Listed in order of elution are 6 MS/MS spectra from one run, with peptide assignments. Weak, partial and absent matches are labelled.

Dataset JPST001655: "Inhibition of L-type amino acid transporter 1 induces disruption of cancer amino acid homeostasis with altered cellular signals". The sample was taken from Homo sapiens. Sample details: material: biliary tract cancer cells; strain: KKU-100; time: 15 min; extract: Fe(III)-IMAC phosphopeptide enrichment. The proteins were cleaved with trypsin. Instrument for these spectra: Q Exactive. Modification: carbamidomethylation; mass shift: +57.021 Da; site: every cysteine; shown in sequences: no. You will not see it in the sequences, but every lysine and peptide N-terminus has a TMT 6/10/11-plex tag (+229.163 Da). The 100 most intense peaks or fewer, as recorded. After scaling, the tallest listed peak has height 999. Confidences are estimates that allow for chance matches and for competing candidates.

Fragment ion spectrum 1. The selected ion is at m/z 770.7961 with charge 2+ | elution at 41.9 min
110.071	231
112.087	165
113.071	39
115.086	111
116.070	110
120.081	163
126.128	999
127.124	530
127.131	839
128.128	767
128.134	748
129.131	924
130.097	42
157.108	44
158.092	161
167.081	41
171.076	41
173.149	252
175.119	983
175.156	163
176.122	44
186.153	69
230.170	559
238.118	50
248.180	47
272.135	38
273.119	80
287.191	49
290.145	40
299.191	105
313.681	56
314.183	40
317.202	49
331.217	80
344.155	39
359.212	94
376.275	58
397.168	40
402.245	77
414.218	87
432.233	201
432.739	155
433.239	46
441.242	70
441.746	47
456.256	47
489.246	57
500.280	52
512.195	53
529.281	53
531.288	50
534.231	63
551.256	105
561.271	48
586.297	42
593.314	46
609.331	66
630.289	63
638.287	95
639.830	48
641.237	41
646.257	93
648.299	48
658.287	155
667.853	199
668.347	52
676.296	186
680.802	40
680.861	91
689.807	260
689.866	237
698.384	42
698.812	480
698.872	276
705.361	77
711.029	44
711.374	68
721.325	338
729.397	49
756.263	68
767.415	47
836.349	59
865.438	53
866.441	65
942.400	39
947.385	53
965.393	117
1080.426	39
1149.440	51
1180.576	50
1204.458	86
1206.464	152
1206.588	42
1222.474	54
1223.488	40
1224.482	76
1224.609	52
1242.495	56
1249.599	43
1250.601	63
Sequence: S[Phospho]DEDM[Oxidation]SNFDR (prob. 0.80) / SDEDM[Oxidation]S[Phospho]NFDR (prob. 0.15)
The peaks do not settle the modification site.
Source protein: Prostaglandin E synthase 3 (PTGES3, Q15185)
Organism: Homo sapiens
Annotation, taking the likeliest candidate:
* 112.09 = immonium R-NH3
* 120.08 = immonium F
* 126.13 = tag reporter
* 127.12 = tag reporter
* 127.13 = tag reporter
* 128.13 = tag reporter
* 128.13 = tag reporter
* 129.13 = tag reporter
* 157.11 = y1-H2O
* 158.09 = y1-NH3
* 175.12 = y1
* 176.12 = y1 13C
* 230.17 = intact tag
* 272.14 = y2-H2O
* 273.12 = y2-NH3
* 290.15 = y2
* 397.17 = b1
* 414.22 = b2-H3PO4
* 512.20 = b2
* 534.23 = y4-NH3
* 551.26 = y4
* 638.29 = y5
* 641.24 = b3
* 658.29 = b4-H3PO4
* 721.33 = y6-CH4SO
* 756.26 = b4
* 836.35 = y7-CH4SO
* 965.39 = y8-CH4SO
* 1080.43 = y9-CH4SO

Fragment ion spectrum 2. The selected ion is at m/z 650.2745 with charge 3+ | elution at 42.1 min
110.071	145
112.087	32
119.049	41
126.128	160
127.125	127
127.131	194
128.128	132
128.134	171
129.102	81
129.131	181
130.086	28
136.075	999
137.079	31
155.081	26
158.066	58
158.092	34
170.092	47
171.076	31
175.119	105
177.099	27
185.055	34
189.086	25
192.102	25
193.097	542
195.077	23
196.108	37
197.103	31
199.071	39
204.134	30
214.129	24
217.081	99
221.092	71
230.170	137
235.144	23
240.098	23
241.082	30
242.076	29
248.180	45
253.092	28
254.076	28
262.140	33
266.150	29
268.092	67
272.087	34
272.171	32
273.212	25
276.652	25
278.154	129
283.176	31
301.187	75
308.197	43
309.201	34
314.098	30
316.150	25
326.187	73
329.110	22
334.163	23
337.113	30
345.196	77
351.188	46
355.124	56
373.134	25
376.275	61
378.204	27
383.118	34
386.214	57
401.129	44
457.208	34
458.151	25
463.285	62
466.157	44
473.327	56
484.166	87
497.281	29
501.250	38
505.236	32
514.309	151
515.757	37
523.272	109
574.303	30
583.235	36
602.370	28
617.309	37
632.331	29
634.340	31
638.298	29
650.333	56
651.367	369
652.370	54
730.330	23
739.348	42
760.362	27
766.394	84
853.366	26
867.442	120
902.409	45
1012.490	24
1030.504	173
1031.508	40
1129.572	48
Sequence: no confident match

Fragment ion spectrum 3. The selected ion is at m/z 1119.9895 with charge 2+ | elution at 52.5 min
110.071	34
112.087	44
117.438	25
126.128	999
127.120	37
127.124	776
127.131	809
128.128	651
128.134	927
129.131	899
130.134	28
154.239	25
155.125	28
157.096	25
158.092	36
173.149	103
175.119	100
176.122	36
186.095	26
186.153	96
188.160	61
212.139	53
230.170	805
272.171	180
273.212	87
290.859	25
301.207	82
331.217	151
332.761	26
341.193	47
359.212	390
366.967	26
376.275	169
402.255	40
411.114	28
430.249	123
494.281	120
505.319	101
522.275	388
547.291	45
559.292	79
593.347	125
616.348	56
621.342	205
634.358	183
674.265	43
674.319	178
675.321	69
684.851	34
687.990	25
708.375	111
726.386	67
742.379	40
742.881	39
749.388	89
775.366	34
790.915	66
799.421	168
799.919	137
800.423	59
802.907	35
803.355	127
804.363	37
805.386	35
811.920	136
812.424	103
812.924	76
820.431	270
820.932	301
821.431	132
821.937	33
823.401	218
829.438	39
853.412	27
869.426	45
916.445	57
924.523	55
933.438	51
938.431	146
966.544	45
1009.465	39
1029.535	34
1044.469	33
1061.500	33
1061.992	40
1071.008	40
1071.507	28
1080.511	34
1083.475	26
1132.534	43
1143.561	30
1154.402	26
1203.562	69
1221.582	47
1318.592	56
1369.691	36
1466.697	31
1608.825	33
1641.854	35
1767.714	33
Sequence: EYVSNDAAQS[Phospho]DDEEK picked at isotope +1 (prob. 0.90)
Matched intensity: 63%
Source protein: WD repeat-containing protein 44 (WDR44, Q5JSH3)
Organism: Homo sapiens
Annotation:
* 126.13 = tag reporter
* 127.12 = tag reporter
* 127.12 = tag reporter
* 127.13 = tag reporter
* 128.13 = tag reporter
* 128.13 = tag reporter
* 129.13 = tag reporter
* 130.13 = tag reporter
* 230.17 = intact tag
* 331.22 = a1
* 359.21 = b1
* 376.28 = y1
* 494.28 = a2
* 505.32 = y2
* 522.28 = b2
* 593.35 = a3
* 616.35 = y3-H2O
* 621.34 = b3
* 634.36 = y3
* 708.38 = b4
* 749.39 = y4
* 805.39 = b5-NH3
* 933.44 = y6-H3PO4
* 1061.50 = b8-H2O
* 1132.53 = y8-H3PO4
* 1203.56 = y9-H3PO4
* 1318.59 = y10-H3PO4

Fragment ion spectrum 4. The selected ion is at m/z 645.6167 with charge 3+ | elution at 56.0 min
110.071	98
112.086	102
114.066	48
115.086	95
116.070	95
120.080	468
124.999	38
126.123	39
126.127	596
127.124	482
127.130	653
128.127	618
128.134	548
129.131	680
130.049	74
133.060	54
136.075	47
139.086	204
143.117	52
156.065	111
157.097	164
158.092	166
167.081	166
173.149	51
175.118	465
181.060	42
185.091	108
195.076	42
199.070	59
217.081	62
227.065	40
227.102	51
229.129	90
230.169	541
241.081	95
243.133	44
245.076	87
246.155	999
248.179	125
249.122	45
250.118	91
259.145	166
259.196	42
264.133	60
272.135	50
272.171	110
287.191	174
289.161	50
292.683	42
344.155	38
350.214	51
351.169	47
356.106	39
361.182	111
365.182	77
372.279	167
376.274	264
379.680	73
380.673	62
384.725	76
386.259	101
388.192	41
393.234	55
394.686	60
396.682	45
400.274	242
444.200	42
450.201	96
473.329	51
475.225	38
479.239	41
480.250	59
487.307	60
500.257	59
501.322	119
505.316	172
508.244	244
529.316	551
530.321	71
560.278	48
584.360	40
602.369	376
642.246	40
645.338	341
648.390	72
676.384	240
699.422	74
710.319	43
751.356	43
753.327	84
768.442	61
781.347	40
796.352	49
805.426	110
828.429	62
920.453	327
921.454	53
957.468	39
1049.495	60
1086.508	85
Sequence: GIEFEDESS[Phospho]DRDAR (prob. 0.85) / GIEFEDES[Phospho]SDRDAR (prob. 0.10)
The peaks do not settle the modification site.
Precursor mass error: +1.3 ppm
Matched intensity: 65%
Source protein: Soluble lamin-associated protein of 75 kDa (FAM169A, Q9Y6X4)
Organism: Homo sapiens
Annotation, taking the likeliest candidate:
* 112.09 = immonium R-NH3
* 120.08 = immonium F
* 126.12 = tag reporter
* 126.13 = tag reporter
* 127.12 = tag reporter
* 127.13 = tag reporter
* 128.13 = tag reporter
* 128.13 = tag reporter
* 129.13 = tag reporter
* 158.09 = y1-NH3
* 175.12 = y1
* 199.07 = internal ES-H2O
* 217.08 = internal ES
* 227.07 = internal ED-H2O
* 229.13 = y2-NH3
* 230.17 = intact tag
* 243.13 = internal IE
* 245.08 = internal ED
* 246.16 = y2
* 259.15 = y4++
* 259.20 = a1
* 272.14 = internal DR
* 287.19 = b1
* 344.16 = y3-NH3
* 351.17 = y6-H3PO4++
* 361.18 = y3
* 372.28 = a2
* 394.69 = y7-H3PO4++
* 400.27 = b2
* 500.26 = y4-NH3
* 501.32 = a3
* 529.32 = b3
* 530.32 = b3 13C
* 648.39 = a4
* 676.38 = b4
* 796.35 = b12-H3PO4++
* 805.43 = b5
* 920.45 = b6
* 921.45 = b6 13C
* 1049.50 = b7

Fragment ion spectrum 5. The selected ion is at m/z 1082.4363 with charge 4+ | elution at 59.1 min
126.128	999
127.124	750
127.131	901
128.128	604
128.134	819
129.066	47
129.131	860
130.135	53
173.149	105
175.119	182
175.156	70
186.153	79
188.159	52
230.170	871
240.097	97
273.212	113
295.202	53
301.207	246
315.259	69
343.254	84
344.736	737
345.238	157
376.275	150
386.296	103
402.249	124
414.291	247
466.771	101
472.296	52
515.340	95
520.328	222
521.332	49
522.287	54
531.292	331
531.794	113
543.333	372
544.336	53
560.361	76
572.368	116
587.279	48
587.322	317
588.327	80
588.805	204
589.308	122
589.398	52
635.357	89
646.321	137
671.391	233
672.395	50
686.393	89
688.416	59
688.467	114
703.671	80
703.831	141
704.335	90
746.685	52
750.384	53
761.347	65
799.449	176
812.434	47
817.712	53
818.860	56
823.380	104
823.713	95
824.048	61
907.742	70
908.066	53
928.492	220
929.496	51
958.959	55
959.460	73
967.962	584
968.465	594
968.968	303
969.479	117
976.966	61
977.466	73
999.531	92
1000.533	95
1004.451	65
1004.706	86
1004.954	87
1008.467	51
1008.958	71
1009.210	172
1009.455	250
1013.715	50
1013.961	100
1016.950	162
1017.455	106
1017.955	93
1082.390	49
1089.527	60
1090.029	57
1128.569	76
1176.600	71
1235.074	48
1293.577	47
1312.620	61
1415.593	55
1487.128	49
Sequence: ALEQQEAES[Phospho]DS[Phospho]S[Phospho]DTEEKDDDDDDEEDVGKR (prob. 0.45) / ALEQQEAES[Phospho]DSS[Phospho]DT[Phospho]EEKDDDDDDEEDVGKR (prob. 0.20) / ALEQQEAES[Phospho]DS[Phospho]SDT[Phospho]EEKDDDDDDEEDVGKR (prob. 0.20) / ALEQQEAESDS[Phospho]S[Phospho]DT[Phospho]EEKDDDDDDEEDVGKR (prob. 0.10)
The peaks do not settle the modification site.
Source protein: Protein MAK16 homolog (MAK16, Q9BXY0)
Organism: Homo sapiens
Annotation, taking the likeliest candidate:
* 126.13 = tag reporter
* 127.12 = tag reporter
* 127.13 = tag reporter
* 128.13 = tag reporter
* 128.13 = tag reporter
* 129.13 = tag reporter
* 130.14 = tag reporter
* 175.12 = y1
* 230.17 = intact tag
* 273.21 = a1
* 295.20 = y3++
* 301.21 = b1
* 344.74 = y4++
* 345.24 = y4++ 13C
* 386.30 = a2
* 402.25 = y5++
* 414.29 = b2
* 466.77 = y6++
* 515.34 = a3
* 522.29 = y7-H2O++
* 531.29 = y7++
* 531.79 = y7++ 13C
* 543.33 = b3
* 544.34 = b3 13C
* 572.37 = y3-NH3
* 588.81 = y8++
* 589.31 = y8++ 13C
* 589.40 = y3
* 646.32 = y9++
* 671.39 = b4
* 672.40 = b4 13C
* 688.47 = y4
* 703.67 = y14+++
* 703.83 = y10++
* 704.34 = y10++ 13C
* 746.69 = y15+++
* 761.35 = y11++
* 799.45 = b5
* 818.86 = y12++
* 823.38 = y17+++
* 823.71 = y17+++ 13C
* 824.05 = y17+++ 13C2
* 928.49 = b6
* 929.50 = b6 13C
* 999.53 = b7
* 1000.53 = b7 13C
* 1128.57 = b8
* 1176.60 = y8
* 1312.62 = b10-H3PO4

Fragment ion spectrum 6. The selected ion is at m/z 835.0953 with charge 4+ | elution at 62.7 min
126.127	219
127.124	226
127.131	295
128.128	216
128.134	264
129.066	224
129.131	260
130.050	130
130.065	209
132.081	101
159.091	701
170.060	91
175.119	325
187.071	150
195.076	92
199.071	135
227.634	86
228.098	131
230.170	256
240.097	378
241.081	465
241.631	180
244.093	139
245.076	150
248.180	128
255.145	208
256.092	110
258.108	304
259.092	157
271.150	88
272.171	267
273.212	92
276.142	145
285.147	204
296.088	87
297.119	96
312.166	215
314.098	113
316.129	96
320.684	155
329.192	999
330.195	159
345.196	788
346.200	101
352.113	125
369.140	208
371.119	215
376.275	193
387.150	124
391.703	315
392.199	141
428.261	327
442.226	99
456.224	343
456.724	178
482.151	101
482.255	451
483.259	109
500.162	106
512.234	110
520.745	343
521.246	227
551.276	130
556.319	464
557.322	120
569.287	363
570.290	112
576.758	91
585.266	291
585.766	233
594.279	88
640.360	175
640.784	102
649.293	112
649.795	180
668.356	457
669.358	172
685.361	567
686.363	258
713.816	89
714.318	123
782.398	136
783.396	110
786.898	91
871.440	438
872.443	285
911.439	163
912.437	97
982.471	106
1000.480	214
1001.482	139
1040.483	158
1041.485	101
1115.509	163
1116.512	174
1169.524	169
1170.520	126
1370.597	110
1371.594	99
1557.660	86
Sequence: N[Deamidated]HS[Phospho]VNEEEQEEQGEGSEDEWEQVGPR (prob. 0.90)
Precursor mass error: -0.3 ppm
Matched intensity: 59%
Source protein: Ubiquitin carboxyl-terminal hydrolase 10 (USP10, Q14694)
Organism: Homo sapiens
Annotation:
* 126.13 = tag reporter
* 127.12 = tag reporter
* 127.13 = tag reporter
* 128.13 = tag reporter
* 128.13 = tag reporter
* 129.13 = tag reporter
* 159.09 = immonium W
* 175.12 = y1
* 187.07 = internal GE
* 230.17 = intact tag
* 240.10 = internal EQ-H2O
* 241.08 = internal EE-H2O
* 241.63 = b2++
* 244.09 = internal NE
* 245.08 = internal ED
* 255.15 = y2-NH3
* 258.11 = internal EQ
* 259.09 = internal EE
* 272.17 = y2
* 276.14 = b3-H3PO4++
* 312.17 = y3-NH3
* 316.13 = b3-H2O++
* 329.19 = y3
* 330.20 = y3 13C
* 345.20 = b1
* 346.20 = b1 13C
* 369.14 = internal EEQ-H2O
* 387.15 = internal EEQ
* 428.26 = y4
* 482.26 = b2
* 483.26 = b2 13C
* 551.28 = b3-H3PO4
* 556.32 = y5
* 557.32 = y5 13C
* 685.36 = y6
* 686.36 = y6 13C
* 871.44 = y7
* 872.44 = y7 13C
* 982.47 = y8-H2O
* 1000.48 = y8
* 1001.48 = y8 13C
* 1115.51 = y9
* 1116.51 = y9 13C
* 1370.60 = y12-H2O
* 1371.59 = y12-H2O 13C